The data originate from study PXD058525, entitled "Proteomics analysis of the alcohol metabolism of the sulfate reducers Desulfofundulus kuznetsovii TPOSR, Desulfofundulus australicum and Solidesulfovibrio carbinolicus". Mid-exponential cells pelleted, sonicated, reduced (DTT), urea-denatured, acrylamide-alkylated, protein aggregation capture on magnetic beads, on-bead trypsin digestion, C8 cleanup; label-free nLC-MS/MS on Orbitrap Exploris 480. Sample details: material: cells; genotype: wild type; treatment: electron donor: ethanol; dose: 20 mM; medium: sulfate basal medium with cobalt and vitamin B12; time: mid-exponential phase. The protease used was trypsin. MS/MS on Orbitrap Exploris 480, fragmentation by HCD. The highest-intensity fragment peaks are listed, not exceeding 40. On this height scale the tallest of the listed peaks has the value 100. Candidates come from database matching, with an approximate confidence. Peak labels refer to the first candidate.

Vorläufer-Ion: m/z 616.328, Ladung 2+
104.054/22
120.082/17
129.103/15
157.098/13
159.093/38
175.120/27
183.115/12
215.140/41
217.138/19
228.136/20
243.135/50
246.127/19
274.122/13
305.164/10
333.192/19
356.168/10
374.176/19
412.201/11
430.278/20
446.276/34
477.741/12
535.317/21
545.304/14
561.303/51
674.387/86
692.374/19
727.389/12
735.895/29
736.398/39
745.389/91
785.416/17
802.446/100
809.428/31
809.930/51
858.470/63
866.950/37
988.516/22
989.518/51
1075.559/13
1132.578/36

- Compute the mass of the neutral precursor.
  1230.641 Da, calculated as (m/z − 1.00728) × 2.

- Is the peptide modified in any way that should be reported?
  No, none to report.

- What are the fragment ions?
  175.120: y1 +R, 333.192: y3 +GT, 446.276: y4 +L, 561.303: y5 +D, 674.387: y6 +L, 802.446: y7 +Q, 1075.559: y9 +SW, 1132.578: y10 +G, 157.098: b2 +VG, 785.416: y7-NH3, 412.201: b4-H2O, 129.103: a2, 159.093: Imm-W

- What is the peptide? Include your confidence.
  VGSWQLDLGTR, probability 99%

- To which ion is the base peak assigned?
  Peak at m/z 802.446, assigned y7: the last 7 residues (QLDLGTR), charge 1+.

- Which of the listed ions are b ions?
  b2.

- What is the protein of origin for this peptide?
  Chemotaxis protein CheR (C3Y92_04150, A0A4P6HIU2, Solidesulfovibrio carbinolicus), residues 864 to 874.